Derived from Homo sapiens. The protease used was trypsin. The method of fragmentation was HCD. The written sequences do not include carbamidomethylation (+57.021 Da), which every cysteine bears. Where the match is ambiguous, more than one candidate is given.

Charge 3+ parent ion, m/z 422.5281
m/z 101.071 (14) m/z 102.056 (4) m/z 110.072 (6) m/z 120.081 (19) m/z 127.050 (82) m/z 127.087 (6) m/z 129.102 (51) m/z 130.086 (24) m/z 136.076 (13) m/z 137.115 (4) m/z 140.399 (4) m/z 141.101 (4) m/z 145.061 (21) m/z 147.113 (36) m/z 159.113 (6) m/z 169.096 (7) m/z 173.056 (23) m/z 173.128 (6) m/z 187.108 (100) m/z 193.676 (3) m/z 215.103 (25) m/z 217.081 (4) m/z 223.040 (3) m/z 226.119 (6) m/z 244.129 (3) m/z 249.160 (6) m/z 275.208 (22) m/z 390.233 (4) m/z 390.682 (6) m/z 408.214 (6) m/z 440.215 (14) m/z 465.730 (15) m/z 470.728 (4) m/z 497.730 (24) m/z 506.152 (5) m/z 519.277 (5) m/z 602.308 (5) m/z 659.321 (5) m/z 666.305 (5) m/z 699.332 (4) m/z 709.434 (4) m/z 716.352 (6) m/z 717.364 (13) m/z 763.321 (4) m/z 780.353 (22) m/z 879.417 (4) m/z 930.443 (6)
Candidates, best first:
- GDVDVNM(ox)EDKK (0.99)
PTMs: oxidation on M7
Molecular formula: C50H84N14O22S
Error: +1.5 ppm
Matched intensity: 65%
Precursor neutral mass: 1264.562 Da
Fragment annotation: Imm-E (102.056), y1-H2O+ (129.102), y1-NH3+ (130.086), a2+ (145.061), y1+ (147.113), b2+ (173.056), y3-NH3++ (187.108), DV internal (215.103), a3+ (244.129), y2+ (275.208), y3+ (390.233), y6++ (390.682), y7-CH4SO++ (408.214), y7++ (440.215), y8-CH4SO++ (465.730), y8++ (497.730), NM(ox)ED internal (506.152), y4+ (519.277), y5+ (666.305), y6-CH4SO+ (716.352), y6-NH3+ (763.321), y6+ (780.353), y7+ (879.417)